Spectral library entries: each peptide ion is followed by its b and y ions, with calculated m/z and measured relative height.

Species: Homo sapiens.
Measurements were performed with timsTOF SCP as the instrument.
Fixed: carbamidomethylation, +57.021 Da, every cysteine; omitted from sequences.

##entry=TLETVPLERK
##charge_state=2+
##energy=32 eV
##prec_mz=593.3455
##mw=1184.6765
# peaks
303.214 23 y2
344.182 27 b3
432.257 15 y3
445.229 18 b4
544.298 19 b5
642.393 100 y5
741.462 25 y6
842.509 18 y7
971.552 31 y8
1084.636 15 y9

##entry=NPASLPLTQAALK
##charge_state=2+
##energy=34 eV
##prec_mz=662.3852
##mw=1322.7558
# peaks
212.103 14 b2
260.197 21 y2
283.140 42 b3
331.234 13 y3
370.172 29 b4
402.271 26 y4
483.256 38 b5
530.330 27 y5
631.377 32 y6
693.393 19 b7
744.461 9 y7
841.514 100 y8
954.598 29 y9
993.536 17 b10
1041.630 2 y10
1064.573 5 b11
1112.667 18 y11
1209.720 18 y12

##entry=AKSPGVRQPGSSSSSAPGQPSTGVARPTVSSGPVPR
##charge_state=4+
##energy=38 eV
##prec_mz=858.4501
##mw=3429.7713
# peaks
576.810 100 b12++
620.326 7 b13++
690.391 63 y14++
707.358 63 b15++
742.876 63 b16++
784.431 75 y16++
791.403 63 b17++
832.958 77 y17++
925.498 13 y19++
974.024 74 y20++
1572.811 6 y33++

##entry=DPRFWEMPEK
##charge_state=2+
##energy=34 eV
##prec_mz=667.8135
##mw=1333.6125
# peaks
276.155 69 y2
369.188 68 b3
373.208 100 y3
504.249 96 y4
633.291 73 y5
819.371 32 y6
831.378 99 b6
962.419 79 b7
966.439 75 y7

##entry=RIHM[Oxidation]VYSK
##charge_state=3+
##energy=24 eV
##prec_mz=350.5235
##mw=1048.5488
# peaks
234.145 65 y2
270.192 21 b2
397.208 100 y3
407.251 86 b3
496.277 80 y4
554.287 79 b4

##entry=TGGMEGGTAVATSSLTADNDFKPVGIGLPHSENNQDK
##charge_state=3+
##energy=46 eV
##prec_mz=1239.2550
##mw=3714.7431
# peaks
347.138 39 b4
476.181 50 b5
691.272 17 b8
747.327 35 y6
762.309 26 b9
932.414 46 b11
1055.022 31 y19++
1238.576 12 y11
1239.594 100 b26++
1298.635 26 y24++

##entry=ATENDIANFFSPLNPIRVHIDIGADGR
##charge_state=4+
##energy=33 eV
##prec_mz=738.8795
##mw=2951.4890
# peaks
416.178 61 b4
475.226 66 y5
531.205 30 b5
588.310 69 y6
644.289 68 b6
703.337 31 y7
709.897 100 y13++
766.918 76 y14++
816.421 64 y8
829.369 34 b8
871.987 77 y16++
915.503 98 y17++
953.480 27 y9
989.037 72 y18++
1119.593 14 y20++
1211.653 69 y22++

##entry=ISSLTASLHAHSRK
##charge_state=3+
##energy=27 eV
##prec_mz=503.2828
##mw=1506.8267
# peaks
503.781 54 y9++
527.305 33 y4
554.305 100 y10++
598.342 30 y5
654.363 77 y12++
697.879 59 y13++
735.401 28 y6

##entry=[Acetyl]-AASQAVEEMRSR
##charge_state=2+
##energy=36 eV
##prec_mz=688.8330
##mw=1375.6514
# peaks
272.124 74 b3
400.183 32 b4
471.220 100 b5
549.293 63 y4
678.335 43 y5
699.331 34 b7
807.378 13 y6
906.446 66 y7
977.483 45 y8
1115.515 49 b10